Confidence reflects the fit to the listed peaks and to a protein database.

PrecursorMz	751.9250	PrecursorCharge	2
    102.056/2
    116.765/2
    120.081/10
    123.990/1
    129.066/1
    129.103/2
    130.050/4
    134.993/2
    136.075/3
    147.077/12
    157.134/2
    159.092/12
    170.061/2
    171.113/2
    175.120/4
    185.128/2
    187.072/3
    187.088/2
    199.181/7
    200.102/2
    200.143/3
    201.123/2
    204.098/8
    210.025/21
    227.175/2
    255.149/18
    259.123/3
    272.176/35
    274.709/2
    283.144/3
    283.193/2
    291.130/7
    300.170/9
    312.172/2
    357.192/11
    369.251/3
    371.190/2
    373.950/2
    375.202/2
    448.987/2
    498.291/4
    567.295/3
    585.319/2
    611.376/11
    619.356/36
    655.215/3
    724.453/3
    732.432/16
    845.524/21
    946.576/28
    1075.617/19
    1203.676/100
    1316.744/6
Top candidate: WLGAETLLPISFR 0.99
PTMs: none
Calculated mass: 1501.8293 Da
Precursor error: +4.1 ppm
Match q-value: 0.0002
Source protein: RNA helicase (ACA1_060220, L8GWB5)
Protein positions: 1303-1315
Organism: Acanthamoeba castellanii
Neutral mass: 1501.835 Da
Residues the ladder does not order: P9-F12
Peaks accounted for: y11 (1203.676), y5 (619.356), a2 (272.176), y8 (946.576), y7 (845.524), y9 (1075.617), y6 (732.432), W immonium (159.092), b3 (357.192), F immonium (120.081), b2 (300.170), internal LL-CO (199.181), y12 (1316.744), y1 (175.120), internal LGAE (371.190), internal LL (227.175), internal LG (171.113), internal IS (201.123), E immonium (102.056), internal GA (129.066)

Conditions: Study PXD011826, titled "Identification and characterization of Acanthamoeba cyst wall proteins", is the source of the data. Taxon: Acanthamoeba castellanii str. Neff. Cysts bead-beaten, cyst walls purified on Percoll gradient and membrane filtration, reduced, alkylated, trypsin or chymotrypsin digestion; C18 nanoUPLC, 2-40% ACN gradient 40 or 90 min, Q Exactive or Q Exactive HF, data-dependent. The sample: strain: Neff; material: purified mature cyst walls. Proteolysis was carried out with trypsin.